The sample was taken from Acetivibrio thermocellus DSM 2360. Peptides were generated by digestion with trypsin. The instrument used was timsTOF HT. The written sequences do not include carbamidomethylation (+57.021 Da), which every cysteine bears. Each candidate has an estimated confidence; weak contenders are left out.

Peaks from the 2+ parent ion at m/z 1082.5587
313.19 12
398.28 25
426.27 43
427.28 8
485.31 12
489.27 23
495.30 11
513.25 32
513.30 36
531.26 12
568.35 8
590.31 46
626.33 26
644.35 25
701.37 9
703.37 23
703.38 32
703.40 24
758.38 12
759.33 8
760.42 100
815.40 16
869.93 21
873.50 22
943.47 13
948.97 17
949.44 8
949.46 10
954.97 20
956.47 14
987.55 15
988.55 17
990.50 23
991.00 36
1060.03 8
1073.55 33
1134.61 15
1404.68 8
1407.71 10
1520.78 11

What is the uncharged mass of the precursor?
It is 2163.103 Da, since (m/z − 1.00728) × 2 gives that value.

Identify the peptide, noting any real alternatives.
AIAGLSMGGGQSFNIGLTNLDK (very high, 99%)

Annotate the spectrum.
- b4, 313.19
- a5, 398.28
- b5, 426.27
- a6, 485.31
- y4, 489.27
- b6-H2O, 495.30
- b6, 513.30
- y5, 590.31
- b7-H2O, 626.33
- b7, 644.35
- b8, 701.37
- y6, 703.40
- b9, 758.38
- y7, 760.42
- b10, 815.40
- y17^2, 869.93
- y8, 873.50
- b11, 943.47
- y19^2, 954.97
- y9, 987.55
- y9 M+1, 988.55
- y20^2, 990.50
- y20^2 M+1, 991.00
- precursor-H2O^2, 1073.55
- y10, 1134.61
- b15, 1404.68
- y15, 1520.78

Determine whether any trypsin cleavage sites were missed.
The peptide contains none.

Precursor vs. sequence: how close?
The expected m/z is 1082.5570, making the error +1.6 ppm.

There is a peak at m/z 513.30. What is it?
Ion b6 is the peak at m/z 513.30: the first 6 residues (AIAGLS), charge 1+.